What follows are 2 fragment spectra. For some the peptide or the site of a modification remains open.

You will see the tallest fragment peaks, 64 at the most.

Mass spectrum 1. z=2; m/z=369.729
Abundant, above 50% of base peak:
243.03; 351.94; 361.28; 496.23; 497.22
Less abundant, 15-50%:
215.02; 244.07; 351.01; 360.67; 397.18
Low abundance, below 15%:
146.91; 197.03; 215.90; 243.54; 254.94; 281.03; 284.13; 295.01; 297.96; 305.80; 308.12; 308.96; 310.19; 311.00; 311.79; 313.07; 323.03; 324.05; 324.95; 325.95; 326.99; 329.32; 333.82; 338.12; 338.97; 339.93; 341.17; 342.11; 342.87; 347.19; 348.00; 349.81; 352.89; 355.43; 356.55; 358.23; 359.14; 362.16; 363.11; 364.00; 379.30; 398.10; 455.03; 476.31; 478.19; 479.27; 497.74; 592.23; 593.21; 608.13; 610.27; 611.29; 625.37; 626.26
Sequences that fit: none found

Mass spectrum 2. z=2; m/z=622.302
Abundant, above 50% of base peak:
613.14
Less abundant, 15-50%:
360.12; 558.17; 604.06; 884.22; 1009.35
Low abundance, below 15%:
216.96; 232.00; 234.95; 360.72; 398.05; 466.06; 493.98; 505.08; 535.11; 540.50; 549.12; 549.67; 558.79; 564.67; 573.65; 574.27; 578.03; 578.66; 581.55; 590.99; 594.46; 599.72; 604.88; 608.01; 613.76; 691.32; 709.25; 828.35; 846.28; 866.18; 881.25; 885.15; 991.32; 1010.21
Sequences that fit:
- PHYHSFDGRK (0.99)
Mods: none
Calculated mass: 1242.5894 Da
Source protein: IgGFc-binding protein (FCGBP, Q9Y6R7)
Residues the ladder does not order: S5-D7, G8-R9
Labelled peaks:
* 360.12 = y3 +GRK
* 709.25 = y6 +SFD
* 846.28 = y7 +H
* 1009.35 = y8 +Y
* 573.65 = y9(2+) +H
* 234.95 = b2 +PH
* 398.05 = b3 +Y
* 535.11 = b4 +H
* 884.22 = b7 +SFD
* 549.12 = b9(2+) +GR
* 604.06 = b5-H2O
* 613.14 = parent-H2O(2+)
* 604.88 = b5-H2O iso1
* 885.15 = b7 iso1
* 1010.21 = y8 iso1

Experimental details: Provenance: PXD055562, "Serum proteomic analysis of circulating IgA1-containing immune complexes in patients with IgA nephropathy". The specimen is from Homo sapiens. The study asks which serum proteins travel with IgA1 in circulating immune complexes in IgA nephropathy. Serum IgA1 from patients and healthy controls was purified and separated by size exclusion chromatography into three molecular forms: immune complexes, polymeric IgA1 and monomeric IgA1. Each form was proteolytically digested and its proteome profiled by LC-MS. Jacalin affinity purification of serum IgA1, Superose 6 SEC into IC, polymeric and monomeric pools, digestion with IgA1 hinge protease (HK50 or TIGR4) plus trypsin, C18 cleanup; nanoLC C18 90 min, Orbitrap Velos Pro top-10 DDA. Enzyme used for proteolysis: trypsin. These spectra were measured on LTQ Orbitrap Velos. Expect fragment mass errors of up to 0.5 m/z.